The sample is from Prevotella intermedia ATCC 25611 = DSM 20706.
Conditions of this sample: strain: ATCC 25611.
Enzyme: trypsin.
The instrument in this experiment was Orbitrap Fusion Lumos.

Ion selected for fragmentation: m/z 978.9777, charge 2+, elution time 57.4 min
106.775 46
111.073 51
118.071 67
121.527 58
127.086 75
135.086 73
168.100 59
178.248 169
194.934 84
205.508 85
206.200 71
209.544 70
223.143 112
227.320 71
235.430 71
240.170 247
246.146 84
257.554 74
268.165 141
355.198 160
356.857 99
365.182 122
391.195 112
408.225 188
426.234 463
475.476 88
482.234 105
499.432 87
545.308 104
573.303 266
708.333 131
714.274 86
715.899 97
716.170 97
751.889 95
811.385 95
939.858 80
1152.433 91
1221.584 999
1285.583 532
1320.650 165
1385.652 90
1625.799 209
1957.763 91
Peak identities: 482.234 is y(4) | 708.333 is y(6) +PE | 1285.583 is y(11) | 268.165 is b(2) +(+26.02)-QL | 355.198 is b(3) +S | 426.234 is b(4) +A | 573.303 is b(5) +F | 1221.584 is y(11)-CH4SO | 1320.650 is y(12)-CH4SO | 1625.799 is y(15)-CH4SO | 408.225 is b(4)-H2O | 127.086 is a(1) | 240.170 is a(2) | 545.308 is a(5)
Leading candidate: (+26.02)-QLSAFVPSFVM(+15.99)PEYGSR
Match confidence: 40%
Next best: something else (60%)